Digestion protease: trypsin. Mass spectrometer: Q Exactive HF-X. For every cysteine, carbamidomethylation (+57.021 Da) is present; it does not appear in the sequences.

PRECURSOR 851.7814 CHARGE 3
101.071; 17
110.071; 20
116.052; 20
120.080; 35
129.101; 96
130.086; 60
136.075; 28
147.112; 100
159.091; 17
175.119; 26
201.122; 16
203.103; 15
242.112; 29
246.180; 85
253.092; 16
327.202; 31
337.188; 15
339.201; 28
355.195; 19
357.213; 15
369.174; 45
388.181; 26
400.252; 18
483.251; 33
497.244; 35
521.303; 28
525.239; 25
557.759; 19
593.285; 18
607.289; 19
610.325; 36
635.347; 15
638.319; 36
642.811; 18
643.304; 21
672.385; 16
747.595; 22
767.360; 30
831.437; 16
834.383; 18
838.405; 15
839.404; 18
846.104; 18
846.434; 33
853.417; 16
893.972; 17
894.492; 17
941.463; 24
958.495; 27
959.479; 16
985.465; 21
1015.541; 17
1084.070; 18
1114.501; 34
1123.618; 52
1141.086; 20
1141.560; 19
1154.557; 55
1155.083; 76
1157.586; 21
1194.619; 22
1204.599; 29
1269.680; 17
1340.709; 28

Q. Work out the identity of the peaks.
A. 147.112: y1 | 246.180: y2 | 672.385: y6 | 521.303: y9(2+) | 635.347: y11(2+) | 893.972: y16(2+) | 958.495: y17(2+) | 1141.086: y20(2+) | 388.181: b4 | 525.239: b5 | 638.319: b6 | 767.360: b7 | 838.405: b8 | 985.465: b9 | 1114.501: b10 | 557.759: b10(2+) | 607.289: b11(2+) | 642.811: b12(2+) | 941.463: b17(2+) | 1154.557: b21(2+) | 129.101: y1-H2O | 130.086: y1-NH3 | 357.213: y3-H2O | 497.244: a5 | 610.325: a6 | 846.104: precursor-NH3(3+) | 110.071: immonium H | 120.080: immonium F | 846.434: precursor-NH3(3+) isotope

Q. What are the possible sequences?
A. SGKDHLEAFEVALDNVRPTVEVK - 0.99

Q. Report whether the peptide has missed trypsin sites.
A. The peptide has 1, after K3.

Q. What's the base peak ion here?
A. What appears at m/z 147.112 is y1, namely the last residue (K), charge 1+.

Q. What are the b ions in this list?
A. b4, b5, b6, b7, b8, b9, b10, b11, b12, b17 and b21.